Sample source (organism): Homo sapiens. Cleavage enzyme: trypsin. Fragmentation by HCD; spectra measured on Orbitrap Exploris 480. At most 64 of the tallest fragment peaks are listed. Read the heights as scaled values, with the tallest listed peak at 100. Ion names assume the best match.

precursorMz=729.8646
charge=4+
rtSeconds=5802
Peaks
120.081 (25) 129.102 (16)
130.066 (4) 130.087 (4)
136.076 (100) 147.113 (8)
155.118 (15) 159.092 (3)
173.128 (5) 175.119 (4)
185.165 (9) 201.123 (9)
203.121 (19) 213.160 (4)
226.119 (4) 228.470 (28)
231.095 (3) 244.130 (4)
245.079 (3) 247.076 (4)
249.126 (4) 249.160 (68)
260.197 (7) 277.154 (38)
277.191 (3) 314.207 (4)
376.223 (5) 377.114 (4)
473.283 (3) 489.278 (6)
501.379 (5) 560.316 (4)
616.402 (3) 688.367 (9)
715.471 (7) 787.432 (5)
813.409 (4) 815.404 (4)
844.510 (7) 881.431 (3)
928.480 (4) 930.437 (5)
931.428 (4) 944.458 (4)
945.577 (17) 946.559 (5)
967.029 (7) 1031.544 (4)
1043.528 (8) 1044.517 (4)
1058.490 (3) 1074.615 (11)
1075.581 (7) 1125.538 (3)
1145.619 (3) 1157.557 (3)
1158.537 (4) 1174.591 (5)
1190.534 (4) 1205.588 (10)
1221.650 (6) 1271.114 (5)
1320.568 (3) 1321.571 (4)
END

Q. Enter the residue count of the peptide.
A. 24 residues long.

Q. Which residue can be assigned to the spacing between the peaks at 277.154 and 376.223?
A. Gap of 99.069 observed, consistent with residue mass 99.068 for valine (V).

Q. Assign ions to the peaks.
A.
- 120.081: immonium F
- 129.102: y1-H2O
- 130.087: y1-NH3
- 136.076: immonium Y
- 147.113: y1
- 185.165: int. LV-CO
- 213.160: int. LV
- 231.095: int. ET
- 244.130: int. DK
- 245.079: int. DE
- 247.076: int. MD
- 249.160: a2
- 260.197: y2
- 277.154: b2
- 376.223: b3
- 377.114: int. NM(+15.99)D
- 473.283: y8 2+
- 501.379: y4
- 616.402: y5
- 715.471: y6
- 844.510: y7
- 1074.615: y9
- 1205.588: y20 2+
- 1271.114: y21 2+

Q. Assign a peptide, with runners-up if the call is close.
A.
* YLVMDEADRILNM(+15.99)DFETEVDKILK - 0.90
* YLVM(+15.99)DEADRILNMDFETEVDKILK - 0.05
The site of the modification is ambiguous.